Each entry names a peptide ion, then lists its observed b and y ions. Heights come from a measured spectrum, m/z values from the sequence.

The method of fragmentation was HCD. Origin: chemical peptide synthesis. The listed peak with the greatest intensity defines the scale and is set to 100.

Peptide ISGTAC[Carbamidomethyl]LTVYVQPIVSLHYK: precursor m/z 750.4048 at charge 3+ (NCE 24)
147.1128 3 y1
201.1234 17 b2
310.1761 2 y2
359.1925 2 b4
430.2296 4 b5
430.2554 1 y7^2+
447.2350 6 y3
478.7818 33 y8^2+
542.8111 4 y9^2+
590.2603 4 b6
647.3511 8 y5
673.8770 6 y11^2+
703.3444 6 b7
723.4112 2 y12^2+
746.4196 14 y6
773.9351 7 y13^2+
804.3920 3 b8
830.4771 5 y14^2+
859.5036 4 y7
903.4604 17 b9
910.4924 11 y15^2+
946.0109 7 y16^2+
956.5564 100 y8
996.5348 4 y17^2+
1025.0455 18 y18^2+
1066.5238 17 b10
1068.5615 24 y19^2+
1084.6150 14 y9
1165.5922 5 b11
1183.6833 6 y10
1293.6508 5 b12
1346.7467 7 y11
1445.8151 2 y12

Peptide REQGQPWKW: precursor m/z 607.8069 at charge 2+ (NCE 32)
205.0972 4 y1
236.1192 1 b4^2+
286.1510 4 b2
300.1484 8 b5^2+
333.1921 20 y2
348.6748 3 b6^2+
414.2096 4 b3
441.7145 4 b7^2+
471.2310 7 b4
505.7620 1 b8^2+
519.2714 2 y3
599.2896 100 b5
616.3242 7 y4
696.3423 6 b6
882.4217 65 b7
1010.5167 9 b8

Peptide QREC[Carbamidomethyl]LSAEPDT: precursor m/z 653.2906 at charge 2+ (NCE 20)
120.0655 1 y1
235.0925 2 y2
285.1670 1 b2
332.1452 100 y3
387.6818 1 b6^2+
423.2003 1 b7^2+
461.1878 6 y4
487.7216 7 b8^2+
532.2249 1 y5
536.2480 3 b9^2+
574.2402 1 b4
593.7615 7 b10^2+
619.2570 3 y6
687.3243 6 b5
732.3410 1 y7
774.3563 4 b6
845.3934 9 b7
892.3717 1 y8
974.4360 82 b8
1021.4142 1 y9
1186.5157 1 b10

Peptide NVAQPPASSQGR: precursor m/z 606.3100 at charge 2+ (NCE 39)
175.1190 4 y1
214.1186 51 b2
232.1404 2 y2
285.1557 21 b3
351.6801 12 y7^2+
360.1990 2 y3
400.2065 19 y8^2+
447.2310 3 y4
534.2631 8 y5
605.3002 7 y6
702.3529 31 y7
799.4057 100 y8
927.4643 6 y9
980.4796 1 b10
998.5014 18 y10

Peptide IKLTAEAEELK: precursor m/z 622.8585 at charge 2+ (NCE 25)
147.1128 6 y1
242.1863 47 b2
260.1969 11 y2
355.2704 15 b3
389.2395 3 y3
456.3181 4 b4
493.2637 2 b9^2+
502.2690 1 y9^2+
518.2820 2 y4
527.3552 3 b5
566.3164 46 y10^2+
589.3192 7 y5
656.3978 2 b6
718.3618 8 y6
727.4349 1 b7
789.3989 16 y7
856.4775 2 b8
890.4465 47 y8
985.5201 11 b9
1003.5306 100 y9
1098.6041 3 b10
1131.6256 2 y10

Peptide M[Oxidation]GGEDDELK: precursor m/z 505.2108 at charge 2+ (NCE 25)
147.1128 76 y1
205.0641 53 b2
260.1969 60 y2
262.0856 13 b3
389.2395 21 y3
391.1282 14 b4
504.2664 51 y4
506.1552 12 b5
619.2933 46 y5
621.1821 9 b6
748.3359 31 y6
750.2247 15 b7
805.3574 84 y7
862.3788 100 y8
863.3087 7 b8

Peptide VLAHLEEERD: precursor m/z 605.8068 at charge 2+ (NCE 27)
134.0448 16 y1
213.1598 25 b2
290.1459 11 y2
419.1885 16 y3
421.2558 15 b4
464.2120 89 y7^2+
499.7305 100 y8^2+
534.3398 16 b5
539.2880 19 b9^2+
548.2311 10 y4
556.2725 43 y9^2+
677.2737 43 y5
790.3577 41 y6
792.4250 11 b7
927.4166 18 y7
998.4537 37 y8

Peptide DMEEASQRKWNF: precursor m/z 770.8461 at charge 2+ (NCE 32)
166.0863 100 y1
247.0747 59 b2
376.1173 51 b3
518.7698 33 y8^2+
631.2852 31 b10^2+
688.3066 50 b11^2+
965.4952 67 y7
1036.5323 54 y8
1075.4836 51 b9
1165.5748 50 y9

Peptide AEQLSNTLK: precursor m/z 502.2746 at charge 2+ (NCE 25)
147.1128 14 y1
201.0870 95 b2
260.1969 7 y2
281.6634 2 y5^2+
329.1456 59 b3
338.2054 2 y6^2+
361.2445 9 y3
402.2347 48 y7^2+
442.2296 9 b4
466.7560 7 y8^2+
475.2875 16 y4
529.2617 2 b5
562.3195 96 y5
643.3046 1 b6
675.4036 95 y6
744.3522 1 b7
803.4622 100 y7
857.4363 1 b8
932.5048 2 y8

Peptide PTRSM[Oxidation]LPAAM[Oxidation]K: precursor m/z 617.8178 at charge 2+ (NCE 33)
147.1128 77 y1
294.1482 71 y2
351.6838 8 b6^2+
365.1853 12 y3
397.2010 7 y7^2+
400.2102 13 b7^2+
435.7287 44 b8^2+
436.2224 34 y4
471.2473 67 b9^2+
533.2752 46 y5
589.2762 15 b5
702.3604 69 b6
870.4502 53 b8
941.4873 100 b9
1088.5227 12 b10

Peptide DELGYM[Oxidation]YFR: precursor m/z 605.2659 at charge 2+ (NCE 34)
175.1190 11 y1
245.0768 100 b2
316.6467 1 y4^2+
322.1874 8 y2
358.1609 5 b3
398.1783 8 y5^2+
415.1823 4 b4
426.6891 1 y6^2+
483.2311 9 y7^2+
485.2507 16 y3
578.2457 1 b5
632.2861 16 y4
725.2811 1 b6
795.3494 13 y5
852.3709 53 y6
965.4550 12 y7

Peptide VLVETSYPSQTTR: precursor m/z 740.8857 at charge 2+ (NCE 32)
175.1190 3 y1
213.1598 65 b2
276.1666 2 y2
312.2282 12 b3
345.1825 3 y6^2+
377.2143 3 y3
426.7141 2 y7^2+
441.2708 4 b4
505.2729 1 y4
542.3184 1 b5
592.3049 5 y5
689.3577 100 y6
792.4138 1 b7
852.4210 30 y7
939.4531 42 y8
1040.5007 52 y9
1169.5433 51 y10
1268.6117 30 y11
1381.6958 1 y12